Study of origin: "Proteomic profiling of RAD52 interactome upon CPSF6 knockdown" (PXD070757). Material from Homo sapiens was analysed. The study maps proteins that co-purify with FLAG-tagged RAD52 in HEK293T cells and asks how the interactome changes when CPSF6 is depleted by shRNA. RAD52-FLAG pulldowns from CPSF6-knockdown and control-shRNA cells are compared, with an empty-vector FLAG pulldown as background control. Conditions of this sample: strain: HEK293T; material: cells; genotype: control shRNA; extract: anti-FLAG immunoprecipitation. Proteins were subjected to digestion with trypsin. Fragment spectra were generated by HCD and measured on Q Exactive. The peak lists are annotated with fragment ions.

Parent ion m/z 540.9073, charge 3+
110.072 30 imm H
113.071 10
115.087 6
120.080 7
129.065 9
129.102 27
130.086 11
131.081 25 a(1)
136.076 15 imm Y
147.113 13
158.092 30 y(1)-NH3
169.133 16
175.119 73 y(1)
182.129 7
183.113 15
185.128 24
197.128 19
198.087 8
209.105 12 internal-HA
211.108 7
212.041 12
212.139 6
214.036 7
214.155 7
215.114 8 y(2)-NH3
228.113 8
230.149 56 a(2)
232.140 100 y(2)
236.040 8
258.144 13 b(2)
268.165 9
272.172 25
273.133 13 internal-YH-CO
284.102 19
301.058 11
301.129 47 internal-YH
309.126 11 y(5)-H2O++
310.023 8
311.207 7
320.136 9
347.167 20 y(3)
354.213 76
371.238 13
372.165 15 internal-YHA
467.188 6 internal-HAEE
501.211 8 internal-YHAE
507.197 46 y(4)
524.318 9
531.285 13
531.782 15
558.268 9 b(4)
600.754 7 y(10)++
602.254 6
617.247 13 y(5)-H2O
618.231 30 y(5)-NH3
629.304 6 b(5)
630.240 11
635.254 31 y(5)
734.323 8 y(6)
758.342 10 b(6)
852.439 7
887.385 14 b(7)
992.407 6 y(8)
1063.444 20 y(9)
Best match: (cam)-TVYHAEEVQC(cam)DGR, 70%
Precursor neutral mass: 1619.700 Da